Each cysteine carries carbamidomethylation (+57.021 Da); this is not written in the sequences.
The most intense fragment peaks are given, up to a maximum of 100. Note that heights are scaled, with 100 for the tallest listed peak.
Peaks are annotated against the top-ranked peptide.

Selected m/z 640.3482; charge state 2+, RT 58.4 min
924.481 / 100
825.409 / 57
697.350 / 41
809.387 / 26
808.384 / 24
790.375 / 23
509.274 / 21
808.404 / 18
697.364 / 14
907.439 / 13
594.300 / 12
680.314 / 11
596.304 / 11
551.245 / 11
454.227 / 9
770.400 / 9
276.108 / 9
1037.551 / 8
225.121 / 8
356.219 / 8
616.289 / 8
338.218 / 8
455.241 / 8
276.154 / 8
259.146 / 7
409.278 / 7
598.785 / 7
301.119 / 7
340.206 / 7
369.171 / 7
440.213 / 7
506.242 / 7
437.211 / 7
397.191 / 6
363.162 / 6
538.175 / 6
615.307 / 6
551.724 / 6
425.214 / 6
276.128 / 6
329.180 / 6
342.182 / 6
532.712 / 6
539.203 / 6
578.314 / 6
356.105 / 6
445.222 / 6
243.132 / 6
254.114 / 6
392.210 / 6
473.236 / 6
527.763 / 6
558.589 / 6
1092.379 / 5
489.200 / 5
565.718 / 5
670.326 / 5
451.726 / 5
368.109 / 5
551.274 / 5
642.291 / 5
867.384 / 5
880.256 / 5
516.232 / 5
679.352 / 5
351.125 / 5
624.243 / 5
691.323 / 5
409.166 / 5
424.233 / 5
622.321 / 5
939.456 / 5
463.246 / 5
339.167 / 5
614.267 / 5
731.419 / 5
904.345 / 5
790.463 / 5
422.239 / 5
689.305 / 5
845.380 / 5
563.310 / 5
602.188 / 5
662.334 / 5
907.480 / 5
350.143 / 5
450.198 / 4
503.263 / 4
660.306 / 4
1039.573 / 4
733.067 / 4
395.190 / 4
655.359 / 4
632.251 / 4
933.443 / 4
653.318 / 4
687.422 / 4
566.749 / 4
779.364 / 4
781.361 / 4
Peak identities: 422.239: y3, 509.274: y4, 596.304: y5, 697.350: y6, 825.409: y7, 924.481: y8, 1037.551: y9, 243.132: b2, 356.219: b3, 679.352: y6-H2O, 680.314: y6-NH3, 808.384: y7-NH3, 907.439: y8-NH3, 454.227: y8-NH3++, 225.121: b2-H2O, 329.180: int VQT, 450.198: int SSFQ
Best candidate: ELIVQTSSFQK
Assignment confidence: 99%
PTMs: none; Chemical formula: C57H94N14O19; Theoretical neutral mass: 1278.6820 Da; Error: -0.1 ppm; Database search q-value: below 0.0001; From protein: Tip elongation aberrant protein 1 (tea1, P87061); Precursor neutral mass: 1278.682 Da; Residues whose order the peaks leave open: E1-L2, F9-K11

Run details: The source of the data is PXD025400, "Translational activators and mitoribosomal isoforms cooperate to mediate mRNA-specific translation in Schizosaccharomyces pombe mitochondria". The sample comes from Schizosaccharomyces pombe 927. Sample details: material: mitochondria; extract: anti-cMyc immunoprecipitate. Enzymatic digestion was performed using trypsin. Instrument used: timsTOF Pro.